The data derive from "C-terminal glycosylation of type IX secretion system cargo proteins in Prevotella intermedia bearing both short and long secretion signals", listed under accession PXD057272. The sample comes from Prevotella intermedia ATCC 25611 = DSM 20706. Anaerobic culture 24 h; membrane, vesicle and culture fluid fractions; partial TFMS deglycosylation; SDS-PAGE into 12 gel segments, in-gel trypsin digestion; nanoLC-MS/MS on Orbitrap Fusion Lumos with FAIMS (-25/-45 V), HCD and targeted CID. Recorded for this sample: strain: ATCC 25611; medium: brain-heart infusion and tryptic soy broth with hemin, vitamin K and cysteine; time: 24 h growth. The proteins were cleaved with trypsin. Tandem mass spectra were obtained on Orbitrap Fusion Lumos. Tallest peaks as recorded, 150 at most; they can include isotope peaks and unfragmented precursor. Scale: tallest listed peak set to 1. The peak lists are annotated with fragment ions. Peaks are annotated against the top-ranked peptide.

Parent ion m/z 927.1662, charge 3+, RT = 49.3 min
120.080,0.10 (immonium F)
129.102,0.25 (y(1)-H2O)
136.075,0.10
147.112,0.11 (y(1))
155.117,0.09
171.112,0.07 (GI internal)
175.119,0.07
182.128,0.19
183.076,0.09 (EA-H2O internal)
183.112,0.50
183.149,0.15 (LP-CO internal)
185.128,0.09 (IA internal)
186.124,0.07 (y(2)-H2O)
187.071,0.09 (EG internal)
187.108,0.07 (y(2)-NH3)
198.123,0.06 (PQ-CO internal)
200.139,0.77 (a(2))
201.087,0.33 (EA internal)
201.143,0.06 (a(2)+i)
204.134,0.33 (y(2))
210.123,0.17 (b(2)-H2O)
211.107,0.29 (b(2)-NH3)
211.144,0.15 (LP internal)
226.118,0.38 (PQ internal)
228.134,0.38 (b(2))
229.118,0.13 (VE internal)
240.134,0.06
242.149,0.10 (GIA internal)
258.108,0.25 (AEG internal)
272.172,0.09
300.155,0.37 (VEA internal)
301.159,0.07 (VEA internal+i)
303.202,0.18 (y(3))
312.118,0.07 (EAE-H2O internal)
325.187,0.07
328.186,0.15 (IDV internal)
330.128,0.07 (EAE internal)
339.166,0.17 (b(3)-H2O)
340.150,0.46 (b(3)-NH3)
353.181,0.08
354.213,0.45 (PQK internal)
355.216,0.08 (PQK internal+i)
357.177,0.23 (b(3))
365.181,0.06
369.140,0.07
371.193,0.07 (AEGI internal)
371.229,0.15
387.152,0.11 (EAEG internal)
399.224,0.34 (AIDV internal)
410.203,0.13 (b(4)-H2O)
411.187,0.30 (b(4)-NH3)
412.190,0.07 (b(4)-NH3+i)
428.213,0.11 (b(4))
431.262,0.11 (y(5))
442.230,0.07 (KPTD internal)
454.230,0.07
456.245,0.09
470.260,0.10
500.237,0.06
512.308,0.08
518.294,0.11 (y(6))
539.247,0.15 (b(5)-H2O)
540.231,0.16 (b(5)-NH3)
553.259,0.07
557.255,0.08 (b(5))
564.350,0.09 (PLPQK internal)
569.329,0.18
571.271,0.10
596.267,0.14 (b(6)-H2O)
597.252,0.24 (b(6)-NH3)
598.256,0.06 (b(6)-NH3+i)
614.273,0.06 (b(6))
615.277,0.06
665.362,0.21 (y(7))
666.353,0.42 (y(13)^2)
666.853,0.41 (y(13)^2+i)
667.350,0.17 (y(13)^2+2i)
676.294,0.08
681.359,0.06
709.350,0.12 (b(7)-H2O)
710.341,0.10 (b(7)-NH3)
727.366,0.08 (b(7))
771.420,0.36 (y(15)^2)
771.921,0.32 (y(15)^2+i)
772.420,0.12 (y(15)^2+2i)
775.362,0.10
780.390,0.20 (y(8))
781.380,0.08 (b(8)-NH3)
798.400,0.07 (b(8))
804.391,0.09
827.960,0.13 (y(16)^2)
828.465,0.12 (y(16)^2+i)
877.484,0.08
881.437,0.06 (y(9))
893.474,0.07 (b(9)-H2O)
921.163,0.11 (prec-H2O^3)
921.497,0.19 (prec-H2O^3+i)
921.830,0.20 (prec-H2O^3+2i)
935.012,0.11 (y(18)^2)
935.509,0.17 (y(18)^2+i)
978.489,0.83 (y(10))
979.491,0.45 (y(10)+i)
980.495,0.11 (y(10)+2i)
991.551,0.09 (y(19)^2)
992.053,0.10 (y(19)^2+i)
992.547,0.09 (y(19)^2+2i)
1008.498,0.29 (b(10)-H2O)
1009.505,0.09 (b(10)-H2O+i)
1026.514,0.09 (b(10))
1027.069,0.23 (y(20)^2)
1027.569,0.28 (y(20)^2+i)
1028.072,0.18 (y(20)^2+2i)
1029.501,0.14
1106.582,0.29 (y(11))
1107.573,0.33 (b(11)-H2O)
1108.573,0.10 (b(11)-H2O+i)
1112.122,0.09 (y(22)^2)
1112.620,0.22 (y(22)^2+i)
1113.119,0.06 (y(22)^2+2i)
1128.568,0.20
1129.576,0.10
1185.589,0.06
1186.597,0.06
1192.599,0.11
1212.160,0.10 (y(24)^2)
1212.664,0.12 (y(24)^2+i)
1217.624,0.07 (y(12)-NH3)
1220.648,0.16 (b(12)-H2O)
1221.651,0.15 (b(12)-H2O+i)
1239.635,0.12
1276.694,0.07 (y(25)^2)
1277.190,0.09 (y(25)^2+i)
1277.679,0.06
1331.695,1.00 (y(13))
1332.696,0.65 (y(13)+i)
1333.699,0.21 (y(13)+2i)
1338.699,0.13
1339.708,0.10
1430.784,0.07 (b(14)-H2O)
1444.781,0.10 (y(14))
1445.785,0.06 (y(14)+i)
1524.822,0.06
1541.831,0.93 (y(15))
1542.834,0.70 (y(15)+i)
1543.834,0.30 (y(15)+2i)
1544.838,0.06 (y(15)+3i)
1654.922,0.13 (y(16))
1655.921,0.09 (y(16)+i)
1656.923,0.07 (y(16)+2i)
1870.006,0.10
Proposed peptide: QVEAEGIAIDVLPLPQKPTDFSGAVGK
P(correct): 99%
Other candidates: none found
Bonds covered: 23 of 26 | Observed mass: 2778.477 Da | Residues the ladder does not order: Q1-V2, P15-Q16, G23-A24